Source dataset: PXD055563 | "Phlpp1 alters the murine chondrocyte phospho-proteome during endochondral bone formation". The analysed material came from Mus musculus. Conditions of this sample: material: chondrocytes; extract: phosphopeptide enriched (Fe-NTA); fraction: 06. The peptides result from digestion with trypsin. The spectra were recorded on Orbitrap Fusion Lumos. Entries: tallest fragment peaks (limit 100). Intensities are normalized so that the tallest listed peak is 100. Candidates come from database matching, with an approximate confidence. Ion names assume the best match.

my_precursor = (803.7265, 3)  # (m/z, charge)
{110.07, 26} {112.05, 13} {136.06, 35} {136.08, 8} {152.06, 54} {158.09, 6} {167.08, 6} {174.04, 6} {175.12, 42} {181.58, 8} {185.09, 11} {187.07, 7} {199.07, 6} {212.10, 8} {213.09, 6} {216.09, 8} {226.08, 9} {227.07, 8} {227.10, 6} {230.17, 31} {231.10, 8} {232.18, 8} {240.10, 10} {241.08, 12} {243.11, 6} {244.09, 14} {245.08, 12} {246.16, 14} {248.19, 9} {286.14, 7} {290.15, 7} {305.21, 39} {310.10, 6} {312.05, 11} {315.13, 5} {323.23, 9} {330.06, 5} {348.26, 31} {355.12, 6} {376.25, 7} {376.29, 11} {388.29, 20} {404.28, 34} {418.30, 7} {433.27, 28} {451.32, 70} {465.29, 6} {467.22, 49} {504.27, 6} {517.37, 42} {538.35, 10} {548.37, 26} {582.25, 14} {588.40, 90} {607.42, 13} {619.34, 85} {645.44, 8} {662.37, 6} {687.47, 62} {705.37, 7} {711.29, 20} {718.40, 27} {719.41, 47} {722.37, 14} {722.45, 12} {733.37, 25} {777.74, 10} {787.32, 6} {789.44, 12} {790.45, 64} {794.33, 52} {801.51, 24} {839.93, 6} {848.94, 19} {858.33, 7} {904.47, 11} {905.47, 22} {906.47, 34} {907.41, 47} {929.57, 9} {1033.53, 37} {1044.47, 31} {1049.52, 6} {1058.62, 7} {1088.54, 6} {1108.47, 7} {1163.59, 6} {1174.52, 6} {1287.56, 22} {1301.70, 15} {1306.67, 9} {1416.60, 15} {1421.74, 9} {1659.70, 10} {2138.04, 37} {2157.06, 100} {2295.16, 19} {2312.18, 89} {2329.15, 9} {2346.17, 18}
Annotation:
y_1: 175.12
y_3: 467.22
y_4: 582.25
y_5: 711.29
y_6: 858.33
y_8: 1108.47
b_1: 404.28
b_2: 517.37
b_3: 588.40
b_4: 687.47
b_5: 801.51
b_6: 929.57
b_7: 1058.62
b_9: 1301.70
y_1-NH3: 158.09
y_6-CH4SO: 794.33
y_7-CH4SO: 907.41
y_8-CH4SO: 1044.47
y_10-CH4SO: 1287.56
y_11-CH4SO: 1416.60
b_10-NH3: 1421.74
a_1: 376.29
immonium H: 110.07
immonium Y: 136.08
tag ion: 305.21
Rank 1: (+304.21)-VLAVNQENEHLM(+15.99)EDYER
How sure: 0.99
Mods: a TMTpro tag on the N-terminus and oxidation on M12; Formula: C96[13C]7H162N26[15N]2O36S; Calculated mass: 2408.1603 Da; Intensity explained: 34%; Bonds covered: 13 of 16; Protein: Alpha-actinin-4 (Actn4, P57780); Species: Mus musculus; Order taken from the database: N8-E9, H10-L11, Y15-E16